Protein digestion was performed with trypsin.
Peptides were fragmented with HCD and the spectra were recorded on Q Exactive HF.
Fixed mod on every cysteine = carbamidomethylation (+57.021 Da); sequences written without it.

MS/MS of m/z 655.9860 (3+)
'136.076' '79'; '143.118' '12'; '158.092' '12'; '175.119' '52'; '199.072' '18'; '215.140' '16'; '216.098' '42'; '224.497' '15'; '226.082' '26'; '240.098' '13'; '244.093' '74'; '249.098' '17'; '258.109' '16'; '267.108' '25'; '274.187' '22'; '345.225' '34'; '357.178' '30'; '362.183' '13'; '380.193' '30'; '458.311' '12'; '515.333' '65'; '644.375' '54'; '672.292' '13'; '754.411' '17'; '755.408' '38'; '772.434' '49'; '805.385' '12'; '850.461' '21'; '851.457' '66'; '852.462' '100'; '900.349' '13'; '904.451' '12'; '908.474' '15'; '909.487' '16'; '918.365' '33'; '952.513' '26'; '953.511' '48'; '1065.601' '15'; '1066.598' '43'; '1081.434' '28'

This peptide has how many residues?
Peptide length = 16 residues.

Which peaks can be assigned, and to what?
175.119 (y1 +R); 345.225 (y3 +GL); 458.311 (y4 +I); 515.333 (y5 +G); 644.375 (y6 +E); 772.434 (y7 +Q); 267.108 (b2 +EH); 380.193 (b3 +L); 672.292 (b5 +YE); 918.365 (b7 +MD); 1081.434 (b8 +Y); 158.092 (y1-NH3); 754.411 (y7-H2O); 755.408 (y7-NH3); 249.098 (b2-H2O); 362.183 (b3-H2O); 900.349 (b7-H2O); 240.098 (internal QE-H2O); 258.109 (internal QE); 357.178 (internal EGIG); 136.076 (immonium Y)

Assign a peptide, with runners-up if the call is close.
* EHLYEMDYLQEGIGLR | 99%

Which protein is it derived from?
Protein translocase subunit SecA (secA, A0ABY6I8V9), residues 786 to 801.

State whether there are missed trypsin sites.
Zero.

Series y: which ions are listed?
y1, y3, y4, y5, y6 and y7.